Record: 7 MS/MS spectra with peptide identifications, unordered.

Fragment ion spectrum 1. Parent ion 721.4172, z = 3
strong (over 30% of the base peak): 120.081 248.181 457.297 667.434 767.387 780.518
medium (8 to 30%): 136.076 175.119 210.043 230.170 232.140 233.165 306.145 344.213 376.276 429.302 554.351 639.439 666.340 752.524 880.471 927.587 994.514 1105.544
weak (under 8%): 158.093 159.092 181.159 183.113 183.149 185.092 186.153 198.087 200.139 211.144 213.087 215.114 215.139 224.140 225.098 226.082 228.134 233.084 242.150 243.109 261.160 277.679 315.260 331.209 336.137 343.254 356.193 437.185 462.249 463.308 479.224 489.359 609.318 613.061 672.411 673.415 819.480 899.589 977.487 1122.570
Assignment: [+229.1629]-NIPLIFLQNITGFMVGR 99%
PTMs: a TMT 6/10/11-plex tag on the N-terminus | Monoisotopic mass: 2161.2285 Da | Mass error: +0.6 ppm | Measured neutral mass: 2161.230 Da
Peak annotations: imm F 120.081; b4+ 667.434; b5+ 780.518; b2+ 457.297; y7+ 767.387; b1+ 344.213; b6+ 927.587; tag ion 230.170; y9+ 994.514; a4+ 639.439; a2+ 429.302; y6+ 666.340; y1+ 175.119; internal IF-CO 233.165; y8+ 880.471; b3+ 554.351; a5+ 752.524; y2+ 232.140; internal TGF 306.145; y10-NH3+ 1105.544; internal LQ 242.150; y10+ 1122.570; y5+ 609.318; internal IP 211.144; internal IF 261.160; y1-NH3+ 158.093; internal QN 243.109; y4+ 462.249; y2-NH3+ 215.114; internal NI-CO 200.139; internal LQN 356.193; y3+ 331.209; internal GFM 336.137; internal TGFM 437.185; internal NI 228.134; internal IT 215.139; a6+ 899.589; internal IP-CO 183.149; y9-NH3+ 977.487

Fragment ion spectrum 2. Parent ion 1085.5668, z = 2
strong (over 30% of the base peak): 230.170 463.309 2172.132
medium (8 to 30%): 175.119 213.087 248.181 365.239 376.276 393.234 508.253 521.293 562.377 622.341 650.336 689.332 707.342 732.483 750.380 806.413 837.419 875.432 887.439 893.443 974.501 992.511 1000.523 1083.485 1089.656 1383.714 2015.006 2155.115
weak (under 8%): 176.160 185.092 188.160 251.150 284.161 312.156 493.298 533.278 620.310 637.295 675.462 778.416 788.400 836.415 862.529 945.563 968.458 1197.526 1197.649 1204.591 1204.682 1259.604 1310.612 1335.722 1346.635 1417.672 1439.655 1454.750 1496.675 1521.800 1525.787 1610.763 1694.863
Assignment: [+229.1629]-YQEWMDNLEGIVSK[+229.1629] 99%
PTMs: a TMT 6/10/11-plex tag on the N-terminus and a TMT 6/10/11-plex tag on K14 | Monoisotopic mass: 2169.1182 Da | Mass error: +0.4 ppm | Measured neutral mass: 2169.119 Da
Peak annotations: tag ion 230.170; y2+ 463.309; b3+ 650.336; y3+ 562.377; y5+ 732.483; b1+ 393.234; y1+ 376.276; b2+ 521.293; a3+ 622.341; a1+ 365.239; b4+ 836.415; a2+ 493.298; y4+ 675.462

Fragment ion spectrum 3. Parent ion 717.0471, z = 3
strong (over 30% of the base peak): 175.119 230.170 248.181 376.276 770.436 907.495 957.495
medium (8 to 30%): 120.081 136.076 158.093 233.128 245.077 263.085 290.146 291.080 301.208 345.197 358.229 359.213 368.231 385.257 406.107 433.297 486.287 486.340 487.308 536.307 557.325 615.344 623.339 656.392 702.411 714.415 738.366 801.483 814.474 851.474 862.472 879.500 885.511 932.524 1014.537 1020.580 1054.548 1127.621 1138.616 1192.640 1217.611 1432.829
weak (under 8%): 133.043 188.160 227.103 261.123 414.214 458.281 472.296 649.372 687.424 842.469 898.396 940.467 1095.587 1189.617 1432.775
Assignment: [+229.1629]-RPSSNADPYMVSEVLVR 99%
PTMs: a TMT 6/10/11-plex tag on the N-terminus | Monoisotopic mass: 2148.1200 Da | Mass error: -0.3 ppm | Measured neutral mass: 2148.119 Da
Peak annotations: b7+ 957.495; tag ion 230.170; y1+ 175.119; y10+ 1192.640; y13-NH3++ 738.366; y8+ 932.524; imm Y 136.076; b8+ 1054.548; y6+ 702.411; b9+ 1217.611; y7+ 801.483; a6+ 814.474; y1-NH3+ 158.093; y4+ 486.340; b6+ 842.469; y9+ 1095.587; b7-NH3+ 940.467; a9+ 1189.617

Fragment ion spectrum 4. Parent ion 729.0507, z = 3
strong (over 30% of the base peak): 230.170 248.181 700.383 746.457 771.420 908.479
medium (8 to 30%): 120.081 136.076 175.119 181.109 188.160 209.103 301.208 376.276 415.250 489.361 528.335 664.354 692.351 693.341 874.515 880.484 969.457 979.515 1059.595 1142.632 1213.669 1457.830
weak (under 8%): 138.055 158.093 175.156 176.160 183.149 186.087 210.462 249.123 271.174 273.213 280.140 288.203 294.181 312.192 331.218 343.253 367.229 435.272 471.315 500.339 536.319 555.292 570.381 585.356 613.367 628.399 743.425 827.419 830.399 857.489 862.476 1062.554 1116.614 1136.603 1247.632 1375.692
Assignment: [+229.1629]-ANIGDAHAM[+15.9949]GQQPITFLR 99%
PTMs: a TMT 6/10/11-plex tag on the N-terminus and oxidation on M9 | Monoisotopic mass: 2184.1313 Da | Mass error: -0.5 ppm | Measured neutral mass: 2184.130 Da
Peak annotations: b5+ 700.383; tag ion 230.170; b6+ 771.420; y6+ 746.457; b7+ 908.479; y1+ 175.119; a7+ 880.484; y10-CH4SO+ 1142.632; y9+ 1059.595; y11-CH4SO+ 1213.669; b2+ 415.250; b8+ 979.515; internal AH 209.103; imm F 120.081; b1+ 301.208; internal AH-CO 181.109; y7+ 874.515; b3+ 528.335; y2-NH3+ 271.174; a3+ 500.339; a1+ 273.213; y1-NH3+ 158.093; b4+ 585.356; y4+ 536.319; a6+ 743.425; internal PIT 312.192; y3+ 435.272; b9-CH4SO+ 1062.554; internal AHA 280.140; y2+ 288.203; b11-CH4SO+ 1247.632; y7-NH3+ 857.489; internal PIT-H2O 294.181; internal GQ 186.087; b12-CH4SO+ 1375.692; internal TF 249.123

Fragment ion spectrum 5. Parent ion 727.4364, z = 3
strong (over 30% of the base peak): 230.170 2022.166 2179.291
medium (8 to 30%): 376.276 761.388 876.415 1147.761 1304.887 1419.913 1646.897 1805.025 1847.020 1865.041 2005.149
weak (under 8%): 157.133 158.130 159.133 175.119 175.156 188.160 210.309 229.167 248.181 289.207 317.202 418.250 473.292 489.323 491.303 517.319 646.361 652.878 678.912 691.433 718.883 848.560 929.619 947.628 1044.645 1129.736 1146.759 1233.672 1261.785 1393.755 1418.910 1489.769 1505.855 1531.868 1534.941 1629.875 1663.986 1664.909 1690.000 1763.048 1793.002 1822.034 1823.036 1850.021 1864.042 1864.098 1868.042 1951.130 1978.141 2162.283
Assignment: [+229.1629]-STVEDDK[+229.1629]VK[+229.1629]DK[+229.1629] 99%
PTMs: a TMT 6/10/11-plex tag on the N-terminus, a TMT 6/10/11-plex tag on K7, a TMT 6/10/11-plex tag on K9 and a TMT 6/10/11-plex tag on K11 | Monoisotopic mass: 2179.2871 Da | Mass error: +0.1 ppm | Measured neutral mass: 2179.287 Da
Peak annotations: tag ion 230.170; y5+ 1304.887; y1+ 376.276; b10+ 1805.025; b6+ 876.415; y6+ 1419.913; b5+ 761.388; b2+ 418.250; b1+ 317.202; y4+ 947.628; y3+ 848.560; b3+ 517.319; b4+ 646.361; y2+ 491.303; b7+ 1233.672; y4-H2O+ 929.619; y7+ 1534.941; a1+ 289.207; y10+ 1864.098; b9+ 1690.000; a3+ 489.323; y8+ 1663.986; y2-H2O+ 473.292; y9+ 1763.048

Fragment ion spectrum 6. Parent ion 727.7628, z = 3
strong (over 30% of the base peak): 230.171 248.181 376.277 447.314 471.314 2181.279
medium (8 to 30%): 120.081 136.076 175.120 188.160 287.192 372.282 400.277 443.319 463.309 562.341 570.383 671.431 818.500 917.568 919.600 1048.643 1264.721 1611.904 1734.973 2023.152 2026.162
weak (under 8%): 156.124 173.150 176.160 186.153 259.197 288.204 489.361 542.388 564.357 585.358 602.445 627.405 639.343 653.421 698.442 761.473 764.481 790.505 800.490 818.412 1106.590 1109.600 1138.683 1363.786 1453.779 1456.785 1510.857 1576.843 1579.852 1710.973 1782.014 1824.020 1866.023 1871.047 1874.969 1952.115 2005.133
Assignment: [+229.1629]-GLAVTFVSEEK[+229.1629]DAK[+229.1629] 99%
PTMs: a TMT 6/10/11-plex tag on the N-terminus, a TMT 6/10/11-plex tag on K11 and a TMT 6/10/11-plex tag on K14 | Monoisotopic mass: 2180.2661 Da | Mass error: +0.2 ppm | Measured neutral mass: 2180.267 Da
Peak annotations: tag ion 230.171; prec+ 2181.279; b3+ 471.314; y2+ 447.314; y1+ 376.277; b2+ 400.277; b4+ 570.383; b1+ 287.192; b5+ 671.431; a2+ 372.282; y7+ 1264.721; imm F 120.081; b12+ 1734.973; b6+ 818.500; y4+ 919.600; y5+ 1048.643; y10+ 1611.904; y3+ 562.341; b7+ 917.568; a3+ 443.319; a4+ 542.388; y8+ 1363.786; b5-H2O+ 653.421; y9+ 1510.857; y12+ 1782.014; b6-H2O+ 800.490; a1+ 259.197; a6+ 790.505; y11+ 1710.973

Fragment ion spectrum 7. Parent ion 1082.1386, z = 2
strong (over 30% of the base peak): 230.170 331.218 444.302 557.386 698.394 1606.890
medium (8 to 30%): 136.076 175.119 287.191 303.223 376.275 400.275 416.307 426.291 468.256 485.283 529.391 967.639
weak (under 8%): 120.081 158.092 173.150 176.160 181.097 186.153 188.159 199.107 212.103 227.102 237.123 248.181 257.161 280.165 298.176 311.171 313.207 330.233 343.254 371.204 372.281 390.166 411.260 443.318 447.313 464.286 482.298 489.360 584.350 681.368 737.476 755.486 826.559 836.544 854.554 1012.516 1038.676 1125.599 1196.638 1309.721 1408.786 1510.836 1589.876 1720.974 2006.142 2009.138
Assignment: [+229.1629]-TLLPTVLALAQDNVPNVR 99%
PTMs: a TMT 6/10/11-plex tag on the N-terminus | Monoisotopic mass: 2162.2626 Da | Mass error: +0.0 ppm | Measured neutral mass: 2162.263 Da
Peak annotations: b2+ 444.302; b1+ 331.218; b3+ 557.386; tag ion 230.170; y15+ 1606.890; y6+ 698.394; a2+ 416.307; a3+ 529.391; y4+ 485.283; y4-NH3+ 468.256; a1+ 303.223; b2-H2O+ 426.291; y1+ 175.119; b7+ 967.639; internal PN 212.103; b5+ 755.486; y12+ 1309.721; y11+ 1196.638; y9+ 1012.516; b6+ 854.554; b8+ 1038.676; y10+ 1125.599; internal NVP 311.171; internal PTV 298.176; y5+ 584.350; internal LPTV 411.260; internal PTV-H2O 280.165; internal PTVLA 482.298; y6-NH3+ 681.368; b5-H2O+ 737.476; internal PT 199.107; y1-NH3+ 158.092; y13+ 1408.786; a6+ 826.559; internal PT-H2O 181.097; y15-NH3+ 1589.876; b6-H2O+ 836.544; y2-NH3+ 257.161; y3-NH3+ 371.204

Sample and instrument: The sample: organism: Eulimnogammarus verrucosus; material: whole body; mixed conditions: heat shock (24.6 °C, 24 h), control 6 °C before and after exposition, pooled reference. Cleaved with trypsin. Spectrometer: Q Exactive. The software merged each recognised isotope cluster into one peak at charge 1.